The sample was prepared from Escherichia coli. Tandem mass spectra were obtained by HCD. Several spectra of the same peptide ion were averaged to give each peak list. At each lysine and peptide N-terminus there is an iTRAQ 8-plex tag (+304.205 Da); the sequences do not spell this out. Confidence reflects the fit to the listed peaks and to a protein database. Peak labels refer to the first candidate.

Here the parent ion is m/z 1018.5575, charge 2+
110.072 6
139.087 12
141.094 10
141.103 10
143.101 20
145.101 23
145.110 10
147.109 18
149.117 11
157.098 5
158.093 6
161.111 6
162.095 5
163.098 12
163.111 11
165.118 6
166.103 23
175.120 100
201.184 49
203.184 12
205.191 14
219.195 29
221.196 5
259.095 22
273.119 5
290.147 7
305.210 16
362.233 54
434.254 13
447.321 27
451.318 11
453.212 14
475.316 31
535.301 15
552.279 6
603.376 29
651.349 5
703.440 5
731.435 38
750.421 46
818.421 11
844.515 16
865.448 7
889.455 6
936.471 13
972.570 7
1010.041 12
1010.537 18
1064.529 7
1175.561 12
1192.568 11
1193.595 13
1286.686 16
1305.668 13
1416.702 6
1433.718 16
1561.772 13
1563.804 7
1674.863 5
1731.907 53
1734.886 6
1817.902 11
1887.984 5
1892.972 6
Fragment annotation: y1 175.120, b1 362.233, y6 750.421, b4 731.435, b2 475.316, b3 603.376, a2 447.321, p-NH3++ isotope 1010.537, y12 1433.718, tag ion 305.210, b5 844.515, b9 1286.686, y3 453.212, y8 936.471, y13 1561.772, y11 1305.668, y10-NH3 1175.561, p-NH3++ 1010.041, y10 1192.568, b6 972.570, y9 1064.529, y7 865.448, y2 290.147, y12-NH3 1416.702, y1-NH3 158.093, y4 552.279, y2-NH3 273.119, a4 703.440, y14 1674.863, y5 651.349
Best match: GLQQIQQADVVVYDR (prob. 99%)
Modifications: only the fixed ones
Chemical formula: C82[13C]7H146N25[15N]O28
Intensity explained: 54%
Source protein: Siroheme synthase (cysG, P0AEA8)
Location: 235-249
Protein's organism: Escherichia coli